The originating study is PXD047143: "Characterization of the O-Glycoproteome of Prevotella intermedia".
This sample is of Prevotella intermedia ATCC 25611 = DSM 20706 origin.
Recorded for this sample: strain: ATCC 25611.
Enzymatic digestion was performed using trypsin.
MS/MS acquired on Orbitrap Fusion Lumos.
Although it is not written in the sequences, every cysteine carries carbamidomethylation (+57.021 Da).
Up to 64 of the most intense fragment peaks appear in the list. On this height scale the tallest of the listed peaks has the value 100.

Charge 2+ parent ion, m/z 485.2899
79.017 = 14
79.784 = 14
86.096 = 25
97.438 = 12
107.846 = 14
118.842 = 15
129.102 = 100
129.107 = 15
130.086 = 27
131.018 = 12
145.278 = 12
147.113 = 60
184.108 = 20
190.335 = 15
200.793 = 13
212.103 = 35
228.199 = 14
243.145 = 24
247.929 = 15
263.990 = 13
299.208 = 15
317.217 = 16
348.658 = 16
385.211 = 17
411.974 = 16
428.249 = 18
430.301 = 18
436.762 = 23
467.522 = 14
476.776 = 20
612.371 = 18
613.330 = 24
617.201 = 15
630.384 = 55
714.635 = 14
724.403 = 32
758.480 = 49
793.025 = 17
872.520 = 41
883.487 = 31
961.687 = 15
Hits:
#1 PNKAEIAVK: high
Calculated mass: 968.5655 Da
Error: -0.2 ppm
Measured neutral mass: 968.565 Da
Specificity: one end was not made by the enzyme
Residues the ladder does not order: A4-E5
Assignments:
* 86.096 = Imm-L/I
* 129.102 = y(1)-H2O
* 130.086 = y(1)-NH3
* 147.113 = y(1)
* 184.108 = a(2)
* 212.103 = b(2)
* 243.145 = NK internal
* 299.208 = y(3)-H2O
* 317.217 = y(3)
* 385.211 = AEIA internal
* 428.249 = y(8)-NH3²⁺
* 430.301 = y(4)
* 436.762 = y(8)²⁺
* 476.776 = precursor-NH3²⁺
* 612.371 = y(6)-H2O
* 630.384 = y(6)
* 724.403 = b(7)
* 758.480 = y(7)
* 872.520 = y(8)